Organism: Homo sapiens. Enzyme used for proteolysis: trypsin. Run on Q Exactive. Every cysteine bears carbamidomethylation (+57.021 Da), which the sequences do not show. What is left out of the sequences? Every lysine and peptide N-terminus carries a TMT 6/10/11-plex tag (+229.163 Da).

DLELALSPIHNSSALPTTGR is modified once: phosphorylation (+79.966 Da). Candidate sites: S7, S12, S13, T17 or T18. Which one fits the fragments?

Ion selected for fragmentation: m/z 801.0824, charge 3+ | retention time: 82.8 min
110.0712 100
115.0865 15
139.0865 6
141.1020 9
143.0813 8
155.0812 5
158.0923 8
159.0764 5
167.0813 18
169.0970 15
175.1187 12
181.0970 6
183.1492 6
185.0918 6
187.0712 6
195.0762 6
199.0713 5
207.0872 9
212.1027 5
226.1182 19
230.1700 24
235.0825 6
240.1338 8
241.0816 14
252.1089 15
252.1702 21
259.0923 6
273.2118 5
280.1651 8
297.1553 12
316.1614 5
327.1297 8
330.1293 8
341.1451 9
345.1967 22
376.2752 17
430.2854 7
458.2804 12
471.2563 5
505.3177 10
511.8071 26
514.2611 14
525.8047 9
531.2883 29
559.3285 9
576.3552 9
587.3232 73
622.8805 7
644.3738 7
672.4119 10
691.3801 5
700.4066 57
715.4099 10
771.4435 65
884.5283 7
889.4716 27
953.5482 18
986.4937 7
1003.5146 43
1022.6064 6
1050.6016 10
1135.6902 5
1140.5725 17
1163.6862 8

The modified site is S7, giving DLELALS(ph)PIHNSSALPTTGR. The signal assigned to y9 at 889.4716, y10 at 1003.5146 and y11 at 1140.5725 is compatible with S7 and not with S12. Take y9 at 889.4716, y10 at 1003.5146 and y11 at 1140.5725: this evidence fits S7 and not S13. Evidence: y5 at 531.2883, y9 at 889.4716 and y10 at 1003.5146. Fits S7. Does not fit T17.

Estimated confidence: very strong
Ions assigned:
- 110.0712: imm(H)
- 158.0923: y1-NH3
- 159.0764: int SA
- 175.1187: y1
- 230.1700: whole tag
- 252.1089: int HN
- 316.1614: y3-NH3
- 345.1967: b1
- 430.2854: a2
- 458.2804: b2
- 514.2611: y5-NH3
- 531.2883: y5
- 559.3285: a3
- 587.3232: b3
- 644.3738: y6
- 672.4119: a4
- 700.4066: b4
- 715.4099: y7
- 771.4435: b5
- 884.5283: b6
- 889.4716: y9
- 953.5482: b7-H3PO4
- 986.4937: y10-NH3
- 1003.5146: y10
- 1050.6016: b8-H3PO4
- 1140.5725: y11
- 1163.6862: b9-H3PO4